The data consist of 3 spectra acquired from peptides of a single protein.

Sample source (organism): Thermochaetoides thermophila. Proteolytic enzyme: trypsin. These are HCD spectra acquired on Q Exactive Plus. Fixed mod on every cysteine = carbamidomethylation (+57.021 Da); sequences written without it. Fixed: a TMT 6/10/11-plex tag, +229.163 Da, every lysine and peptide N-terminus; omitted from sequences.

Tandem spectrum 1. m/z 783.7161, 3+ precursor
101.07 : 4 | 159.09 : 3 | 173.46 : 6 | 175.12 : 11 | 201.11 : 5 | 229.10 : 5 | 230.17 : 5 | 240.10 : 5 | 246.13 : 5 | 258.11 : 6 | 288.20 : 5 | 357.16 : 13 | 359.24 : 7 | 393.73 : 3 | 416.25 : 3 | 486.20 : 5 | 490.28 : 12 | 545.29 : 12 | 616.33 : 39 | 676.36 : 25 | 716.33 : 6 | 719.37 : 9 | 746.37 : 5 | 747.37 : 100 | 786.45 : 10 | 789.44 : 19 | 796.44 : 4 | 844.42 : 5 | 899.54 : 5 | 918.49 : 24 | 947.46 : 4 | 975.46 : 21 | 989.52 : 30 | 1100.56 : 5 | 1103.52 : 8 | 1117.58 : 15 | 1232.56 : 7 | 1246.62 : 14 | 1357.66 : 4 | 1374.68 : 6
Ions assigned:
y1 +R: 175.12
y2 +L: 288.20
y3 +A: 359.24
y4 +M: 490.28
y5 +W: 676.36
y6 +L: 789.44
y7 +E: 918.49
y8 +A: 989.52
y9 +Q: 1117.58
y10 +E: 1246.62
y11 +Q: 1374.68
b1 +W: 416.25
b2 +E: 545.29
b3 +A: 616.33
b4 +M: 747.37
b5 +P: 844.42
b6 +M: 975.46
b7 +Q: 1103.52
b8 +E: 1232.56
y9-17: 1100.56
y11-17: 1357.66
a4: 719.37
a6: 947.46
MP-28 internal: 201.11
MP internal: 229.10
QE-18 internal: 240.10
QE internal: 258.11
PMQ internal: 357.16
PMQE internal: 486.20
Q immonium: 101.07
W immonium: 159.09
intact tag: 230.17
Candidate peptides:
- WEAMPMQEQAELWMALR: confident

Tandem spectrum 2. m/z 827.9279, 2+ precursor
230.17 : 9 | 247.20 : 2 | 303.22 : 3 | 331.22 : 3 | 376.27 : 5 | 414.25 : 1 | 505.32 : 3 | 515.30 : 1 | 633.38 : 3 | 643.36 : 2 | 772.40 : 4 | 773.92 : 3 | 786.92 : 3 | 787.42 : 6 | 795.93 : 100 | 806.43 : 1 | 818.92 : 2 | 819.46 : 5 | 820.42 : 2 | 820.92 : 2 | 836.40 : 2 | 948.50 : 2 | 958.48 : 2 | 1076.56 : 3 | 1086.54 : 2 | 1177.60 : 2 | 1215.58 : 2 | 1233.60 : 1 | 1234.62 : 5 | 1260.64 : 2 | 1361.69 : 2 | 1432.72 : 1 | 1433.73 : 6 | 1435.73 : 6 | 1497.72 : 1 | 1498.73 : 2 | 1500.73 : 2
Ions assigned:
y1 +K: 376.27
y2 +E: 505.32
y3 +Q: 633.38
y4 +W: 819.46
y5 +E: 948.50
y6 +Q: 1076.56
y7 +T: 1177.60
b1 +T: 331.22
b5: 836.40
y8-64: 1260.64
b2-64: 414.25
b3-64: 515.30
b4-64: 643.36
b5-64: 772.40
b6-64: 958.48
b7-64: 1086.54
b8-64: 1215.58
a1: 303.22
prec-64^2+: 795.93
prec-18^2+: 818.92
intact tag: 230.17
Candidate peptides:
- TM[Oxidation]TQEWQEK: confident

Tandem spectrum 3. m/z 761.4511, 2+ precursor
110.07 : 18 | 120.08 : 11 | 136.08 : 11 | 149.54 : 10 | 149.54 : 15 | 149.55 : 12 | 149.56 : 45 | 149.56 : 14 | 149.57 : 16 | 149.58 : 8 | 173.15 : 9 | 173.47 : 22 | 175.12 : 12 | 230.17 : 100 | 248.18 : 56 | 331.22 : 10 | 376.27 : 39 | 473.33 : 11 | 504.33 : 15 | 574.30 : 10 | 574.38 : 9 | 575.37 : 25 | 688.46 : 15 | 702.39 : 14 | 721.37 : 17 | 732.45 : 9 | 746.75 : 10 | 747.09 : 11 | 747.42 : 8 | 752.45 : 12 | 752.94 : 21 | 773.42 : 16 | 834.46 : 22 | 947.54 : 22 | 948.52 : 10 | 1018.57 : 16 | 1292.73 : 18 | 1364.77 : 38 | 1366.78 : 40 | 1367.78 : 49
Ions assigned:
y1 +K: 376.27
y2 +Q: 504.33
y3 +A: 575.37
y4 +I: 688.46
b1 +T: 331.22
b3 +NE: 574.30
b4 +F: 721.37
b5 +L: 834.46
b6 +I: 947.54
b7 +A: 1018.57
prec-18^2+: 752.45
prec-17^2+: 752.94
F immonium: 120.08
intact tag: 230.17
Candidate peptides:
- TNEFLIAQK: confident

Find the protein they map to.
Cytochrome c oxidase polypeptide V (CTHT_0001220, G0RZ05, Chaetomium thermophilum).

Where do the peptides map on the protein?
WEAMPMQEQAELWMALR (40-56), TMTQEWQEK (124-132), TNEFLIAQK (133-141).

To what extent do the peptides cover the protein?
35 of the 166 residues, or 21%.